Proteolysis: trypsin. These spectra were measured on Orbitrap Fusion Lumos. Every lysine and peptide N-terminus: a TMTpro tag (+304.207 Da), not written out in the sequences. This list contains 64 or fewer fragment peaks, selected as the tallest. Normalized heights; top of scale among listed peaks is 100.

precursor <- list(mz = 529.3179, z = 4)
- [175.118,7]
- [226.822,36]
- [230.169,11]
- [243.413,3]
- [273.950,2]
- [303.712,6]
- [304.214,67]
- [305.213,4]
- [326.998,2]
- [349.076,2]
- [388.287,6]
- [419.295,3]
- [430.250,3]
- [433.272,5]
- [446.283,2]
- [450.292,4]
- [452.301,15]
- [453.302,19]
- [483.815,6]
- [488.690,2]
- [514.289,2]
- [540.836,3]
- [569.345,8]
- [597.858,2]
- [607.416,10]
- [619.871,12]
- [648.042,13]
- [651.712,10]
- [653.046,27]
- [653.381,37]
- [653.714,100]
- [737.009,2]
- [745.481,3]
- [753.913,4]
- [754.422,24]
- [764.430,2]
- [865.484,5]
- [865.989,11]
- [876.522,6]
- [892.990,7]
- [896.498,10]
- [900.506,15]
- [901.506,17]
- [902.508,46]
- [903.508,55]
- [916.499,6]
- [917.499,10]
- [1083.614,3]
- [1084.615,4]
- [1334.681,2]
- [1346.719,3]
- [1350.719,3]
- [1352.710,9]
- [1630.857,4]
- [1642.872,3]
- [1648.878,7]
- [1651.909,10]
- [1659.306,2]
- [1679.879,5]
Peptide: QKTNGTPGDKR
Chance of being right: 99%
Theoretical neutral mass: 2113.2425 Da
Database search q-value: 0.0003
Measured neutral mass: 2113.242 Da
Order not fixed by the main ion series: K2-T3, P7-D9
Labelled peaks: 304.214 y2^2, 754.422 b9^2, 619.871 b6^2, 607.416 y2, 569.345 b5^2, 175.118 y1, 876.522 y5, 483.815 b3^2, 433.272 b1, 305.213 whole tag, 540.836 b4^2, 430.250 y5-NH3^2